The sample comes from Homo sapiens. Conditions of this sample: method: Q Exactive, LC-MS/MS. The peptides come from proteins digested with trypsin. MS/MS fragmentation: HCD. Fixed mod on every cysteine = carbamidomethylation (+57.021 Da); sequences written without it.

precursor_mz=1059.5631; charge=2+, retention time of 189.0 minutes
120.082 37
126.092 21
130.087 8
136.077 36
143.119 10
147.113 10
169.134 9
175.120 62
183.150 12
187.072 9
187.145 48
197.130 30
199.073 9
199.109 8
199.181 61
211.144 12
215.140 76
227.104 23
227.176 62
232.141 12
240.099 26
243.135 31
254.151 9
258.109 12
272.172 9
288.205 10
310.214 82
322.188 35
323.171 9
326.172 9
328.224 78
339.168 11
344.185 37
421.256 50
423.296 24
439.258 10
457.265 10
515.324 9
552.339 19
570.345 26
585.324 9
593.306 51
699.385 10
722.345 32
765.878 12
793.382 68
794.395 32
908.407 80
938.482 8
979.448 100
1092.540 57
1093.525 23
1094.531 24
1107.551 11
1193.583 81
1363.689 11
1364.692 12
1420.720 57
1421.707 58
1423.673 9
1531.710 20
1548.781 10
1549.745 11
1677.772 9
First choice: LITLEQGK(+42.01)TLADAEGDVFR
Confidence in the match: 99%
Lower-ranked matches: none found
Mods: acetylation on K8
Molecular formula: C93H152N24O32
Calculated monoisotopic mass: 2117.1004 Da
Share of listed intensity explained: 77%
Cleavages seen: 15 of 18
Protein: Methylmalonate-semialdehyde/malonate-semialdehyde dehydrogenase [acylating], mitochondrial (ALDH6A1, Q02252)
Residues: 122-140
Organism: Homo sapiens
Measured neutral mass: 2117.112 Da
Fragment ions: 979.448 [y9]; 310.214 [b3-H2O]; 1193.583 [y11]; 908.407 [y8]; 328.224 [b3]; 215.140 [int(IT)]; 793.382 [y7]; 227.176 [b2]; 175.120 [y1]; 199.181 [a2]; 1092.540 [y10]; 1420.720 [y13]; 593.306 [y5]; 421.256 [y3]; 187.145 [int(IT-CO)]; 120.082 [imm. F]; 344.185 [int(TLE)]; 322.188 [y2]; 722.345 [y6]; 243.135 [int(LE)]; 197.130 [int(IT-H2O)]; 570.345 [b5]; 240.099 [int(EQ-H2O)]; 423.296 [b4-H2O]; 126.092 [imm. K(ac)-NH3]; 552.339 [b5-H2O]; 765.878 [y14-H2O 2+]; 1364.692 [y12 iso1]; 258.109 [int(EQ)]; 1363.689 [y12]; 457.265 [int(ITLE)]; 143.119 [imm. K(ac)]; 1548.781 [y14]; 326.172 [int(TLE-H2O)]; 187.072 [int(AD)]